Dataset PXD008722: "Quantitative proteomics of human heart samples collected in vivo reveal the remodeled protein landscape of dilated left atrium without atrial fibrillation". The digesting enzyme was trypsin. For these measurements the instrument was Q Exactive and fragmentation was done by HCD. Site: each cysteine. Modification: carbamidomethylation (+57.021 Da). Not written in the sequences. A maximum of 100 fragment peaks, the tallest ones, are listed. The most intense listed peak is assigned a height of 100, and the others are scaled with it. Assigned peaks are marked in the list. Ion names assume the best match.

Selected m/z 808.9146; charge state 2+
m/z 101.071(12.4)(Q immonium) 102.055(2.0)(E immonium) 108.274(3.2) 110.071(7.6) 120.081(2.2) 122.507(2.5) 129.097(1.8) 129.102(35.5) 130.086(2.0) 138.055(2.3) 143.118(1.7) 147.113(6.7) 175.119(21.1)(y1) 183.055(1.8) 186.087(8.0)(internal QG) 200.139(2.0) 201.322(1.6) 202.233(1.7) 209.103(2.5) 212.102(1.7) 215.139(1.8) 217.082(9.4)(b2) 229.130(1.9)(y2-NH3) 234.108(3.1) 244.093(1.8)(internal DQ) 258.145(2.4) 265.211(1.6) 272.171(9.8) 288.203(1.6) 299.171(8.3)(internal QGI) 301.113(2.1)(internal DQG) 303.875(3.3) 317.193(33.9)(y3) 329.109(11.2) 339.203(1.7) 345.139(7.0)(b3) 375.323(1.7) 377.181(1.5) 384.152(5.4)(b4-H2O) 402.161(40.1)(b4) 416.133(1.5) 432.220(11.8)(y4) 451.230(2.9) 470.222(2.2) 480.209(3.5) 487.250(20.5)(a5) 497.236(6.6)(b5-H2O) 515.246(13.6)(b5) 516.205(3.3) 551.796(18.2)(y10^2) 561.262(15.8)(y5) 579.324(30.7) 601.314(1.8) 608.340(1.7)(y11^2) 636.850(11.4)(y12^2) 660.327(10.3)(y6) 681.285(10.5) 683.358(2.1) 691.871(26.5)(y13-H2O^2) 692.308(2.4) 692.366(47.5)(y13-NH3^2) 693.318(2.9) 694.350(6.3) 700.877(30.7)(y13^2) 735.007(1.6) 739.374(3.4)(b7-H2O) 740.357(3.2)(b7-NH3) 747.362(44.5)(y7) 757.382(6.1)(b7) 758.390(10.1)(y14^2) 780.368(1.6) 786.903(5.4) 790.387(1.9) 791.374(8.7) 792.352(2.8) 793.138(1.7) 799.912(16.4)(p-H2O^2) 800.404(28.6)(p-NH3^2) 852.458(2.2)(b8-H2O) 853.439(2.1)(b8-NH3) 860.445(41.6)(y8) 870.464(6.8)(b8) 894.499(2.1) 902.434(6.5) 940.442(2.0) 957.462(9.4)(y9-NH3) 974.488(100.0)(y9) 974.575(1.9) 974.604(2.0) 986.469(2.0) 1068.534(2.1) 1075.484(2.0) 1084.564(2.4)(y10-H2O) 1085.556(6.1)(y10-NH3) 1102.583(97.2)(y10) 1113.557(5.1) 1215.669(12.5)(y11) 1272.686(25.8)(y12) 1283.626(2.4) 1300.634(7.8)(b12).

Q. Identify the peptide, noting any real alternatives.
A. TDQGIKNLSVEDAAR, secure, 99%